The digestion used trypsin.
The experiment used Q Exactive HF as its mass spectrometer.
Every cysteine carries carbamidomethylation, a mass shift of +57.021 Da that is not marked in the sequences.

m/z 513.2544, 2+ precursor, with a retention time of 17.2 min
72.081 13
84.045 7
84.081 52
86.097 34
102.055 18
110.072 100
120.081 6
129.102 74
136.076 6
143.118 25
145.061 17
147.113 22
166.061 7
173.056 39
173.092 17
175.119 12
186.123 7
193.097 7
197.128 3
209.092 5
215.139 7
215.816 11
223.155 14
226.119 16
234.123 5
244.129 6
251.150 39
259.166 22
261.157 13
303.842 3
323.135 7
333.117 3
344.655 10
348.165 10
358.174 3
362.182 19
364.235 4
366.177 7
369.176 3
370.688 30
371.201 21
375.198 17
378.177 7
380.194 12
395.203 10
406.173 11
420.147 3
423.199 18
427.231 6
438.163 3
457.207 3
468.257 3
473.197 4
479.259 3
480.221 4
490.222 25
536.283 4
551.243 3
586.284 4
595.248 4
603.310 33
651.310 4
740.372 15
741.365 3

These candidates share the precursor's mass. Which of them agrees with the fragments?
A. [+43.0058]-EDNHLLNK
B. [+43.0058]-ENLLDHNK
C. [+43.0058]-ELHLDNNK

C fits best. b and y ion matches: 4 for A, 4 for B and 12 for C.

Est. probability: 90%
Assigned peaks:
84.045  immonium E-H2O
84.081  immonium K-NH3
86.097  immonium L/I
102.055  immonium E
110.072  immonium H
129.102  y1-H2O
145.061  a1
147.113  y1
173.056  b1
223.155  internal-LH-CO
244.129  y2-NH3
251.150  internal-LH
261.157  y2
358.174  y3-NH3
364.235  internal-LHL
366.177  internal-HLD
370.688  y6++
375.198  y3
395.203  a3
423.199  b3
427.231  y7++
457.207  internal-LDNN
473.197  y4-NH3
479.259  internal-LHLD
480.221  internal-HLDN
490.222  y4
536.283  b4
586.284  y5-NH3
603.310  y5
651.310  b5
740.372  y6